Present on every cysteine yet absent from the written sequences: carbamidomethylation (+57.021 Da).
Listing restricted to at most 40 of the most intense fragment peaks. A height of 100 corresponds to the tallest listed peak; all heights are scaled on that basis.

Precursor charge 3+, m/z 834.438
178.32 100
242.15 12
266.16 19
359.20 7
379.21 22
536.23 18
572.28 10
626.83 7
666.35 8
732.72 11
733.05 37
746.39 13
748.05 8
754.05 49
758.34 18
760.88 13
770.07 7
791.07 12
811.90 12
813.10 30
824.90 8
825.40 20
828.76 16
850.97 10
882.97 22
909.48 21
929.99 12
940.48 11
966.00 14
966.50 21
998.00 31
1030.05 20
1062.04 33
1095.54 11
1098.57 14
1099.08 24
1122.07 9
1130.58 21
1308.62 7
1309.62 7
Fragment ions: 882.97 (y15++), 940.48 (y16++ +D), 998.00 (y17++ +D), 1062.04 (y18++ +K), 1130.58 (y19++ +H), 754.05 (y19+++), 242.15 (b2+ +LQ), 379.21 (b3+ +H), 850.97 (y15-CH4SO++), 966.00 (y17-CH4SO++), 1030.05 (y18-CH4SO++), 1098.57 (y19-CH4SO++), 1122.07 (y19-NH3++), 813.10 (precursor-CH4SO+++), 828.76 (precursor-NH3+++), 966.50 (y17-CH4SO++ 13C), 1099.08 (y19-CH4SO++ 13C)
Putative peptide: LQHKDDNPNLPRLVRPEVDVM[Oxidation]
Confidence: 85%
Alternative assignments: other, 15%
Mods: oxidation on M21
Matched intensity: 48%
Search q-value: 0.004
From protein: Albumin (ALB, P02768)
Location: 127-147
Organism: Homo sapiens

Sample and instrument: Sample from Homo sapiens. The sample: method: Orbitrap Fusion Lumos, chymotrypsin digest, EThcD. The peptides come from proteins digested with chymotrypsin. Fragmentation by HCD.